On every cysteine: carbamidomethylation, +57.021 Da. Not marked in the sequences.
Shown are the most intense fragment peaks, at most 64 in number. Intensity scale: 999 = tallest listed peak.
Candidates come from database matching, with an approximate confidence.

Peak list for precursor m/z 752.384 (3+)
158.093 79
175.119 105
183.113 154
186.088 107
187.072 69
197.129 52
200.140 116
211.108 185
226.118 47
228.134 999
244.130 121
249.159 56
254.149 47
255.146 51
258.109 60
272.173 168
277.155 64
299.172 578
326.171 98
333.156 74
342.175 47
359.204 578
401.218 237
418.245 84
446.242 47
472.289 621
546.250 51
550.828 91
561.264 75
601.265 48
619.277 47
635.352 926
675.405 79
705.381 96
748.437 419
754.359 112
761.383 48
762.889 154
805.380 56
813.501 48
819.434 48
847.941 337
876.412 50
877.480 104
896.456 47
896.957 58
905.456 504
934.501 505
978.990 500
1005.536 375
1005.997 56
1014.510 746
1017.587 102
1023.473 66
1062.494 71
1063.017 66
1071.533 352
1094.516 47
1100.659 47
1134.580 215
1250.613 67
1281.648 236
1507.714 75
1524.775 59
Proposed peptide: INAFDGIDKFEAGELYISPR
Estimated probability: 99%
Could also be: none
Molecular formula: C103H155N25O32 | Intensity explained: 88% | Cleavages seen: 19 of 19 | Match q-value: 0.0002 | Protein match: NADH dehydrogenase [ubiquinone] 1 alpha subcomplex subunit 10, mitochondrial (WBGene00305188, A0A8R1Z3P3) | Position in protein: 335-354 | Observed mass: 2254.130 Da | Order not shown by the fragments: none
Fragment assignments: 158.09 = y1-NH3; 175.12 = y1; 186.09 = int NA; 187.07 = int GE; 200.14 = a2; 211.11 = b2-NH3; 228.13 = b2; 244.13 = int DK; 249.16 = int LY-CO; 255.15 = y2-NH3; 258.11 = int EAG; 272.17 = y2; 277.16 = int LY; 299.17 = b3; 333.16 = int NAF; 342.18 = y3-NH3; 359.20 = y3; 418.25 = a4; 446.24 = b4; 472.29 = y4; 561.26 = b5; 601.27 = b6-NH3; 635.35 = y5; 705.38 = y12^2; 748.44 = y6; 754.36 = b14^2; 762.89 = y13^2; 819.43 = y14^2; 847.94 = y15^2; 877.48 = y7; 896.46 = y16-H2O^2; 896.96 = y16-H2O^2 iso1; 905.46 = y16^2; 934.50 = y8; 978.99 = y17^2; 1005.54 = y9; 1006.00 = y18-NH3^2; 1014.51 = y18^2; 1063.02 = y19-NH3^2; 1071.53 = y19^2; 1134.58 = y10; 1250.61 = b11; 1281.65 = y11; 1507.71 = b14; 1524.78 = y13

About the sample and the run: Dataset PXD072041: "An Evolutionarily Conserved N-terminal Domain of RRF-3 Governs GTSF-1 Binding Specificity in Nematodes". The study's record names Caenorhabditis briggsae and Pristionchus pacificus. The protein sample was treated with trypsin for digestion. The measurements used Q Exactive Plus as the mass spectrometer and HCD for fragmentation.